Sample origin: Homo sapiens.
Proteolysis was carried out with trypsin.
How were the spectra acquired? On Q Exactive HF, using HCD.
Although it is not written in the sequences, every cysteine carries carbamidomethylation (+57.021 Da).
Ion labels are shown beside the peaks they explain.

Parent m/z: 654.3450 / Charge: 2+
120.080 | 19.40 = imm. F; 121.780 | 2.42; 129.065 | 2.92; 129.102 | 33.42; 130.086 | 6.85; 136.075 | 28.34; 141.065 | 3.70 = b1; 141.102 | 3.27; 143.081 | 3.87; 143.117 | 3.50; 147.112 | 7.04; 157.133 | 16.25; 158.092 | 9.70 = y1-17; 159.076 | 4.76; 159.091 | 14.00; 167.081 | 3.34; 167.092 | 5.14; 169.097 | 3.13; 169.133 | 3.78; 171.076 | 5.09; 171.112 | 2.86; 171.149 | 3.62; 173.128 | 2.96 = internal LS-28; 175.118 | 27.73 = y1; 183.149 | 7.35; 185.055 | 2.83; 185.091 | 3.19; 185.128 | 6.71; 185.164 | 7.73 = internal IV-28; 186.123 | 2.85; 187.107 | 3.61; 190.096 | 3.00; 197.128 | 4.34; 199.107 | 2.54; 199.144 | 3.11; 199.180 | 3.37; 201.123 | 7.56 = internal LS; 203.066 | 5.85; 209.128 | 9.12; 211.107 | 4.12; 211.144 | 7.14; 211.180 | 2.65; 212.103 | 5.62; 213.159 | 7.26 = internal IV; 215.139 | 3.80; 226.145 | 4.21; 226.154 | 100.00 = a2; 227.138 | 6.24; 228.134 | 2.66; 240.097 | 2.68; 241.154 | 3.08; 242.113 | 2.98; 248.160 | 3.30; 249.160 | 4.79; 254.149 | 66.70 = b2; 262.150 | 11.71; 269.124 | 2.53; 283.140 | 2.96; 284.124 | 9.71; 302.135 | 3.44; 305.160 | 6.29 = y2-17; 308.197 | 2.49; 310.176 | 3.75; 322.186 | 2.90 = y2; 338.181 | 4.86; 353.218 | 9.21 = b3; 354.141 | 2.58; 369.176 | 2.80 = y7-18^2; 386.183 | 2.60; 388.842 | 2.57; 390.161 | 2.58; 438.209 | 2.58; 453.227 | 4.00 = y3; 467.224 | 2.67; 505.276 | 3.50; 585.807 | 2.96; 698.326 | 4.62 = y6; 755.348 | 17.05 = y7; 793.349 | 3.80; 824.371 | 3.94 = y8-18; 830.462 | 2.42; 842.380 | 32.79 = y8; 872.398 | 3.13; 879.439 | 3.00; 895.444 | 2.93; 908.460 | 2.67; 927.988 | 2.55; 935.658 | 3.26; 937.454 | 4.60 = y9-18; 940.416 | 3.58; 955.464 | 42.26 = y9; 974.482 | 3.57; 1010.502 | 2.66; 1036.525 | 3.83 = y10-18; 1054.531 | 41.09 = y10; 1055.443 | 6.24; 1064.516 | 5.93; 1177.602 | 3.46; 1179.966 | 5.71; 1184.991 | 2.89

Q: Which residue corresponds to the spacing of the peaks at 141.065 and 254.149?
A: The interval measures 113.084 and matches leucine or isoleucine (L/I), residue mass 113.084.

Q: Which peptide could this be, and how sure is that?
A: [Delta:H(2)C(2)]-NIVLSGGSTMFR
Confidence: high, 90%

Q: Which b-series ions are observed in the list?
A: b1, b2 and b3.

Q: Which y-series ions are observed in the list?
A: y1, y2, y3, y6, y7, y8, y9 and y10.